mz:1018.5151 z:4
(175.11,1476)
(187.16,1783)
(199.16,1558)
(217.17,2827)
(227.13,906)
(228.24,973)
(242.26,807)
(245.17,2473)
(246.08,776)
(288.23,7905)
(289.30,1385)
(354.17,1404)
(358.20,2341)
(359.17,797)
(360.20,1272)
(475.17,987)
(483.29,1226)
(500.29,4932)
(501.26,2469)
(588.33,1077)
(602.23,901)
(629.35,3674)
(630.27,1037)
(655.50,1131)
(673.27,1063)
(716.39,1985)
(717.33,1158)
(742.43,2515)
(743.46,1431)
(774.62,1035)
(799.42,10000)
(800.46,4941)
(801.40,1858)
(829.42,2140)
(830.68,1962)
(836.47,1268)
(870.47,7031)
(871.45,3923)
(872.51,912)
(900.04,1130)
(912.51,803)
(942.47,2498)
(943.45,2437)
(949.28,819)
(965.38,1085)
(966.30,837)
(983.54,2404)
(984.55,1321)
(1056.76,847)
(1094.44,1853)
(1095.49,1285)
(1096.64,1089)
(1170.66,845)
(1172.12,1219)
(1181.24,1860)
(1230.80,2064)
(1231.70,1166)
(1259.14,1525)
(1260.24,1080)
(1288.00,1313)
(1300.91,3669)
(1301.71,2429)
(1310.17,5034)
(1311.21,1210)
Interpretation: TDHFTAYEEPELNLYALHDTVGTPFLLLAGLEPDLR
Assignment confidence: secure
Modified residues: none
Chemical formula: C187H280N44O58
Mass error: -0.0 ppm
Matched intensity: 60%
Bonds covered: 20 of 35
Protein: Conserved hypothetical alanine and leucine rich protein (MSMEI_2678, I7G7B0)
Protein's organism: Mycolicibacterium smegmatis
Residues whose order the peaks leave open: T1-D2, F4-T5, P10-N13, L14-T20, T23-L26, P33-D34
Peak labels:
(175.11,1476) <y1>
(187.16,1783) <?>
(199.16,1558) <b2-18>
(217.17,2827) <b2>
(227.13,906) <?>
(228.24,973) <?>
(242.26,807) <?>
(245.17,2473) <?>
(246.08,776) <?>
(288.23,7905) <y2>
(289.30,1385) <?>
(354.17,1404) <b3>
(358.20,2341) <?>
(359.17,797) <?>
(360.20,1272) <?>
(475.17,987) <?>
(483.29,1226) <?>
(500.29,4932) <y4>
(501.26,2469) <?>
(588.33,1077) <?>
(602.23,901) <b5>
(629.35,3674) <y5>
(630.27,1037) <y5 13C>
(655.50,1131) <?>
(673.27,1063) <b6>
(716.39,1985) <?>
(717.33,1158) <?>
(742.43,2515) <y6>
(743.46,1431) <y6 13C>
(774.62,1035) <b13^2>
(799.42,10000) <y7>
(800.46,4941) <y7 13C>
(801.40,1858) <?>
(829.42,2140) <?>
(830.68,1962) <?>
(836.47,1268) <b7>
(870.47,7031) <y8>
(871.45,3923) <y8 13C>
(872.51,912) <?>
(900.04,1130) <?>
(912.51,803) <?>
(942.47,2498) <?>
(943.45,2437) <?>
(949.28,819) <?>
(965.38,1085) <b8>
(966.30,837) <b8 13C>
(983.54,2404) <y9>
(984.55,1321) <y9 13C>
(1056.76,847) <?>
(1094.44,1853) <b9>
(1095.49,1285) <b9 13C>
(1096.64,1089) <y10>
(1170.66,845) <?>
(1172.12,1219) <b20-18^2>
(1181.24,1860) <b20^2>
(1230.80,2064) <b21^2>
(1231.70,1166) <?>
(1259.14,1525) <b22^2>
(1260.24,1080) <?>
(1288.00,1313) <?>
(1300.91,3669) <b23-18^2>
(1301.71,2429) <?>
(1310.17,5034) <?>
(1311.21,1210) <?>

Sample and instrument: The sample was prepared from Mycolicibacterium smegmatis. The peptides result from digestion with trypsin. Spectrometer: Orbitrap Fusion. Expect fragment mass errors of up to 0.5 m/z.